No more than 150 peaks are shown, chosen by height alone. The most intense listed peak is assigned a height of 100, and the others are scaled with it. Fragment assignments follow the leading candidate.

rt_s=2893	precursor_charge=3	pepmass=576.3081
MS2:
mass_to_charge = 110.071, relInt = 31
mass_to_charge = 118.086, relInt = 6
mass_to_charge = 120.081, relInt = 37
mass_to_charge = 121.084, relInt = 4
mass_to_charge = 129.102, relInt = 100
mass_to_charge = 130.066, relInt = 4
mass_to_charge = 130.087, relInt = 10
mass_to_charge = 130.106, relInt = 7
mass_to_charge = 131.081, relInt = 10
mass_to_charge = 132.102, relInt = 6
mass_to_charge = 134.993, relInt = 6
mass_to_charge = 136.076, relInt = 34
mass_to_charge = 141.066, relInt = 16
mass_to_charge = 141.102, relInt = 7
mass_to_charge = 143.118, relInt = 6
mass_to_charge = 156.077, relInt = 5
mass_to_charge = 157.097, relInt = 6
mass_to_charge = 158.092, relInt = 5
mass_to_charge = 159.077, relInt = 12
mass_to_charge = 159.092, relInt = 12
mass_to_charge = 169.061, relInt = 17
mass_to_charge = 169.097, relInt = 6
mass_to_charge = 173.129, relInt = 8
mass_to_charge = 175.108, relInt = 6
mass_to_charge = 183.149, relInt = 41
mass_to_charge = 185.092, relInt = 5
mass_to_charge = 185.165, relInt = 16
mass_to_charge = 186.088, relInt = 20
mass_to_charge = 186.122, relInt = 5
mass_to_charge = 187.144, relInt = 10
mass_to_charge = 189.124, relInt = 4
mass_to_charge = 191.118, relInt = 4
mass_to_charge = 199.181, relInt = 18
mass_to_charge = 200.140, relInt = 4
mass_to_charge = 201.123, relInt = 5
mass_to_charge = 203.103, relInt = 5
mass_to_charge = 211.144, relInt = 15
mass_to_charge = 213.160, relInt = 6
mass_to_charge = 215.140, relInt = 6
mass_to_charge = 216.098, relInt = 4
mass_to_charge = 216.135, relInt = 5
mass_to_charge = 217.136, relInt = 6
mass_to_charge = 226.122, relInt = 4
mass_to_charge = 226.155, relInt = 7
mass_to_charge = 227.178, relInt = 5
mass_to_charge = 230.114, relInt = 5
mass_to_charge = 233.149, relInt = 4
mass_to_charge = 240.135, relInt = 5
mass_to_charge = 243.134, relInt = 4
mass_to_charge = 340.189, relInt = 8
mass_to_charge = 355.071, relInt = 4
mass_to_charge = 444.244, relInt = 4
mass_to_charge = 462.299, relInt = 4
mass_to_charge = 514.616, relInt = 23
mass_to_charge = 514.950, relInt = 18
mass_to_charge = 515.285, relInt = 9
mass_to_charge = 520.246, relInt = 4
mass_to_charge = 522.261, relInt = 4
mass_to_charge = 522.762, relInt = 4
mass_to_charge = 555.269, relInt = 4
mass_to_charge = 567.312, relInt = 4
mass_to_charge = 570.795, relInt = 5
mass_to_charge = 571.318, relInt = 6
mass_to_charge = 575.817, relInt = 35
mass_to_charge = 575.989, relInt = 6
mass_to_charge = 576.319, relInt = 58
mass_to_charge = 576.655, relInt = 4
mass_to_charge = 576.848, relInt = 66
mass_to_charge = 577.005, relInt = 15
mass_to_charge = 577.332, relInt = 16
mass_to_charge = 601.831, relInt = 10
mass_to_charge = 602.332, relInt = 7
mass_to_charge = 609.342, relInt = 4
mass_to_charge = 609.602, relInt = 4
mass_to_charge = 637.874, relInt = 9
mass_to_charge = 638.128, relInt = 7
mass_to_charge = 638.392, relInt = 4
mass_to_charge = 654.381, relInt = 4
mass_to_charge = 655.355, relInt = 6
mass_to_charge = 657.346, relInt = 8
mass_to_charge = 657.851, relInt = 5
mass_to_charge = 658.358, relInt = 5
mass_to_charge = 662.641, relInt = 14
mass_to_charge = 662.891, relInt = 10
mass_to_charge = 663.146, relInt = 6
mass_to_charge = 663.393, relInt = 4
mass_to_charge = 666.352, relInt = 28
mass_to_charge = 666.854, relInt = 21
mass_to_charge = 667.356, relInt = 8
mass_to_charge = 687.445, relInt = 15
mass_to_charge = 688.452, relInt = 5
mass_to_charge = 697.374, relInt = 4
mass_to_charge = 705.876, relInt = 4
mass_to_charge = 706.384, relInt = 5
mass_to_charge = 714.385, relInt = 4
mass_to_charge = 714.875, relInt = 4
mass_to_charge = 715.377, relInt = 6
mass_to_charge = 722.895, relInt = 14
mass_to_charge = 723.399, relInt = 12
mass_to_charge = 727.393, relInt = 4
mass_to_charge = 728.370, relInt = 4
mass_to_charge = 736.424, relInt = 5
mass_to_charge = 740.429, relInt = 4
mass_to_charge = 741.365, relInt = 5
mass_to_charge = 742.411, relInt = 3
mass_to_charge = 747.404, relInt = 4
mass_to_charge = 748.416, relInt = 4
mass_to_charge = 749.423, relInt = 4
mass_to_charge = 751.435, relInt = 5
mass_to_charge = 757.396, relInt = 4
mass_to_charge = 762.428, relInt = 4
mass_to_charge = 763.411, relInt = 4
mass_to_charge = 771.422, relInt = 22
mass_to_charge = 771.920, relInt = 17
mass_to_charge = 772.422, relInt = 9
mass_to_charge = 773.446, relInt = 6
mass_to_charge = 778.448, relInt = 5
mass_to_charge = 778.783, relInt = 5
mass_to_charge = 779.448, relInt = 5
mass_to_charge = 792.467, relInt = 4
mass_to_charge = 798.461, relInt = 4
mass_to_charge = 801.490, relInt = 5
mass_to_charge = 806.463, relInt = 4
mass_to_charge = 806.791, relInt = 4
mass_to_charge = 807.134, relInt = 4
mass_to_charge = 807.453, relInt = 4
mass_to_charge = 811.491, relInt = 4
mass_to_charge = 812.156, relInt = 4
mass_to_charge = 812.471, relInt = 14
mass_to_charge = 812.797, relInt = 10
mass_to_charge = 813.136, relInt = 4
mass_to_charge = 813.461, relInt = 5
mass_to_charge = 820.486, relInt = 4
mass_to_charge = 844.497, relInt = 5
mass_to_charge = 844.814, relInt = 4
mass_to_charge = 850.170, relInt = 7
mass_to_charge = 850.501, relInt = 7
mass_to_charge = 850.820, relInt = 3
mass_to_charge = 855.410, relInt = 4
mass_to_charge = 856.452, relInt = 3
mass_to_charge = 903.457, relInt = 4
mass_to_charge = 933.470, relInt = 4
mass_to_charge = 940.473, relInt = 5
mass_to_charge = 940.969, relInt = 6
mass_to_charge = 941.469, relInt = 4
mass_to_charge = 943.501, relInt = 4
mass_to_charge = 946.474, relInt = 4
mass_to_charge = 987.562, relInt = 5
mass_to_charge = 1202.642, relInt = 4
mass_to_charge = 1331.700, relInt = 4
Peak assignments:
y1 +I 132.102
y2 +T 233.149
y4 +KT 462.299
y6 +PK 687.445
y7 +N 801.490
y8 +W 987.562
y10 +SQ 1202.642
y10 2+ 601.831
y11 +E 1331.700
y11 2+ 666.352
y12 2+ +I 722.895
y13 2+ +P 771.422
y13 3+ 514.616
b2 +AN 186.088
b12 2+ 697.374
y2-H2O 215.140
y11-H2O 2+ 657.346
y12-NH3 2+ 714.385
b2-NH3 169.061
a2 158.092
internal PIE 340.189
imm. W 159.092
y13 3+ M+1 514.950
y13 3+ M+2 515.285
y10 2+ M+1 602.332
y11-H2O 2+ M+1 657.851
y11-H2O 2+ M+2 658.358
y11 2+ M+1 666.854
y11 2+ M+2 667.356
y6 M+1 688.452
y12 2+ M+1 723.399
y13 2+ M+1 771.920
y13 2+ M+2 772.422
Sequence: ANPIESQWNPKKTTI (0.99)
Modified residues: none
Theoretical neutral mass: 1725.9050 Da
Precursor mass error: -1.5 ppm
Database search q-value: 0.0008
From protein: DNA replication licensing factor MCM4 (MCM4, P33991)
Residues: 617-631
Organism: Homo sapiens

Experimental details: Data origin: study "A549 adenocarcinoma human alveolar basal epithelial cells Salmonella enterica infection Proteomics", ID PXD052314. The study's record names Escherichia coli and Homo sapiens. Proteolytic digestion was not part of the sample preparation. Peptides were fragmented with HCD and the spectra were recorded on Orbitrap Exploris 480.